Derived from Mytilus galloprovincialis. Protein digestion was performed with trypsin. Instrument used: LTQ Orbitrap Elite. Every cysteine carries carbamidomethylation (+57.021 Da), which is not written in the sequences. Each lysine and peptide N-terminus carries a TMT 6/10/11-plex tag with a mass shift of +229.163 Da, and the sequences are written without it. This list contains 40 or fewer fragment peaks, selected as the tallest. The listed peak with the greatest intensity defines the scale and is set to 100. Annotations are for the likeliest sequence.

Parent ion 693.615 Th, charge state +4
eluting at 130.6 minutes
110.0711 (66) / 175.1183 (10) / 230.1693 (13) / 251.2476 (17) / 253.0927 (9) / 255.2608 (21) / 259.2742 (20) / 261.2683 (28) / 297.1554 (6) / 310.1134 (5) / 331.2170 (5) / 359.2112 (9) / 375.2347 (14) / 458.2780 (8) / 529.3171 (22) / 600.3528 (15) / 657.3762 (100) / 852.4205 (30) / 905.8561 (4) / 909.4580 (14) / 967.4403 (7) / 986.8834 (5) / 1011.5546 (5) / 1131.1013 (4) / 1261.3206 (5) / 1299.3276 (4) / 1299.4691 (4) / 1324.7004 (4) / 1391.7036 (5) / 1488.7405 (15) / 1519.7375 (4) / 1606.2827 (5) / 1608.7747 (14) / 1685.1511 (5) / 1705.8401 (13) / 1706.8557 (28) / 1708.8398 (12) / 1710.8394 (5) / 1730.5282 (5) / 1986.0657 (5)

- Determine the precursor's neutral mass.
  2770.431 Da. Working: subtract the proton mass 1.00728 from the m/z, then multiply by 4.

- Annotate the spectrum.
  110.0711: imm(H)
175.1183: y1
230.1693: intact tag
253.0927: int. HD
297.1554: int. PAQ
310.1134: int. GHD
331.2170: a1
359.2112: b1
375.2347: y3
458.2780: b2
529.3171: b3
600.3528: b4
657.3762: b5
852.4205: y8
909.4580: b7
967.4403: y9
1324.7004: y10

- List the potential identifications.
  EVAAGHDPAQELKDSGFADLSR [99%]

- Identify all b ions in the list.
  b1, b2, b3, b4, b5 and b7.

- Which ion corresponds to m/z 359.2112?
  You are looking at b1 at m/z 359.2112, which corresponds to the first residue (E), charge 1+.